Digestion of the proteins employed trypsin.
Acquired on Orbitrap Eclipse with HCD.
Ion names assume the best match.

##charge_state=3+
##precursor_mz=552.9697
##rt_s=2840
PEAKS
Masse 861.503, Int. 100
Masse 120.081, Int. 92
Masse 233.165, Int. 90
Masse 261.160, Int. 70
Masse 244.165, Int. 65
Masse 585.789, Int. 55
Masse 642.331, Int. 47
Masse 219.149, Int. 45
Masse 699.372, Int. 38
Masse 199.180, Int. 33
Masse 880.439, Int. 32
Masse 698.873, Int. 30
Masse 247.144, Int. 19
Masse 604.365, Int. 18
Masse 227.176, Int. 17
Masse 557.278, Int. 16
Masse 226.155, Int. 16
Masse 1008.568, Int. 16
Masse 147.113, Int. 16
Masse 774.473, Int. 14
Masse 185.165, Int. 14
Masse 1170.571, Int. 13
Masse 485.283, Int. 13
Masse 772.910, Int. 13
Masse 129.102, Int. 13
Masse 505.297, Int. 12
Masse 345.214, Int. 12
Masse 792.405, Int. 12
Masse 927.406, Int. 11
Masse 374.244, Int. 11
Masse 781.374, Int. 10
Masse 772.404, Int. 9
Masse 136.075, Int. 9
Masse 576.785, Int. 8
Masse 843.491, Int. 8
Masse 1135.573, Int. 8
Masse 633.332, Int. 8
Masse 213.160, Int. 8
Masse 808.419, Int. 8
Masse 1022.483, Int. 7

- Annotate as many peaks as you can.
  147.11 y1 +K, 244.17 y2 +P, 345.21 y3 +T, 792.41 y6 +HFY, 557.28 y9^2 +PSH, 1170.57 y10 +G, 585.79 y10^2, 642.33 y11^2 +L, 698.87 y12^2 +L, 772.40 y13^2 +F, 261.16 b2 +IF, 374.24 b3 +L, 129.10 y1-H2O, 226.16 y2-H2O, 576.79 y10-H2O^2, 233.17 a2, 199.18 int LL-CO, 227.18 int LL, 120.08 imm. F, 136.08 imm. Y, 699.37 y12^2+i, 772.91 y13^2+i

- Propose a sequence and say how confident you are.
  IFLLGPSHHFYTPK
Match probability: 0.99

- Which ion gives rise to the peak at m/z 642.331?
  At m/z 642.331 the ion is y11^2, which denotes the last 11 residues (LGPSHHFYTPK), charge 2+.

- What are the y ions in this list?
  y1, y2, y3, y6, y9, y10, y11, y12 and y13.